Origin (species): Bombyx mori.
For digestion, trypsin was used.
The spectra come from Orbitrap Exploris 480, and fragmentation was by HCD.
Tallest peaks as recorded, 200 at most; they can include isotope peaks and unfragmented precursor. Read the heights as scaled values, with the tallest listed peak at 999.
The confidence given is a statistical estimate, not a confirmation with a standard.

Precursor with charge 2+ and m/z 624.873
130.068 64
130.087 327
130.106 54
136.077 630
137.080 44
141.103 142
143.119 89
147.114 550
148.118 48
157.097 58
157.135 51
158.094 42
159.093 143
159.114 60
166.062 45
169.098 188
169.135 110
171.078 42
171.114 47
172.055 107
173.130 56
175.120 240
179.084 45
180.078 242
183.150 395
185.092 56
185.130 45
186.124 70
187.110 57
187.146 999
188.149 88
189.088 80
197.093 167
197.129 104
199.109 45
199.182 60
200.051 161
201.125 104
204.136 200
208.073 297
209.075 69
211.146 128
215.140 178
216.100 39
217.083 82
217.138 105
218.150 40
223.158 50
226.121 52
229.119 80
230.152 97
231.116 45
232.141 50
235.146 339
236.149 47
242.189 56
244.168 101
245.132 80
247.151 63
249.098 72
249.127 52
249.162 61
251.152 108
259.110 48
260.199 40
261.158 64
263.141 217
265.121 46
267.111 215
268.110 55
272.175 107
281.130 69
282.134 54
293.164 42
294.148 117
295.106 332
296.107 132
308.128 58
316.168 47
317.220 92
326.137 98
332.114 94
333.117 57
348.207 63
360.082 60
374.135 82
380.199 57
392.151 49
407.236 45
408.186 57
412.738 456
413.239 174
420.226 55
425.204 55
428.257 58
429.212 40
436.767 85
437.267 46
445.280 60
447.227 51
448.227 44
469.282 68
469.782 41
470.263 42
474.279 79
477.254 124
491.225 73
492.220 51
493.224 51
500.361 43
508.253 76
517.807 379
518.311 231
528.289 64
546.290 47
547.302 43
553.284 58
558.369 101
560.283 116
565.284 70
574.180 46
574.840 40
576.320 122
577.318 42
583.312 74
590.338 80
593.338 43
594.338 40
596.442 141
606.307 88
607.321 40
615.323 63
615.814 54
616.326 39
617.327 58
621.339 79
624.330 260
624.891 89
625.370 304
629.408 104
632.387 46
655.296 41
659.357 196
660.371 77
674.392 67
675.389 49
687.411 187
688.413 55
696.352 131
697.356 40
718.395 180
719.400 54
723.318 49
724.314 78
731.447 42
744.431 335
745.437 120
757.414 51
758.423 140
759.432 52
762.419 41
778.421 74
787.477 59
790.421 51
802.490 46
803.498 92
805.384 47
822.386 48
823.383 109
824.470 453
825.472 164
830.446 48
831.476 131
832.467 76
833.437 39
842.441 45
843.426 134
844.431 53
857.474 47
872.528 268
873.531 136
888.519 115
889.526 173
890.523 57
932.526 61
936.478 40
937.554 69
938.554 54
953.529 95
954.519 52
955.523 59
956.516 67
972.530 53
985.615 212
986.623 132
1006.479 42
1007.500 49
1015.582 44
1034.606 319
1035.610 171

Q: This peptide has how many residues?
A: Peptide length = 11 residues.

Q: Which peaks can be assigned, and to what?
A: 147.114: y1 +K; 204.136: y2 +G; 317.220: y3 +L; 445.280: y4 +Q; 558.369: y5 +I; 687.411: y6 +E; 824.470: y7 +H; 412.738: y7 2+; 937.554: y8 +I; 469.282: y8 2+; 1034.606: y9 +P; 517.807: y9 2+; 215.140: b2 +TI; 932.526: b8; 130.087: y1-NH3; 186.124: y2-H2O; 187.110: y2-NH3; 428.257: y4-NH3; 197.129: b2-H2O; 187.146: a2; 348.207: internal PIH; 380.199: internal IHE; 508.253: internal HEIQ; 590.338: internal PIHEI; 718.395: internal PIHEIQ; 148.118: y1 isotope; 188.149: a2 isotope; 413.239: y7 2+ isotope; 469.782: y8 2+ isotope; 518.311: y9 2+ isotope; 688.413: y6 isotope; 719.400: internal PIHEIQ isotope; 825.472: y7 isotope; 938.554: y8 isotope; 1035.610: y9 isotope

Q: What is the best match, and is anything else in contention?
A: TIPIHEIQLGK (99%)

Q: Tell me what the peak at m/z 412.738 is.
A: Ion y7 2+ is the peak at m/z 412.738: the last 7 residues (HEIQLGK), charge 2+.

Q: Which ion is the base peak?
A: m/z 187.146 is assigned as a2, that is, the first 2 residues (TI), charge 1+, minus CO.

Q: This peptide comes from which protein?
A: RNA polymerase II-associated protein 3 (693089, A0A8R2R2J7), residues 309 to 319.

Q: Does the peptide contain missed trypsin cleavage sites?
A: The peptide contains none.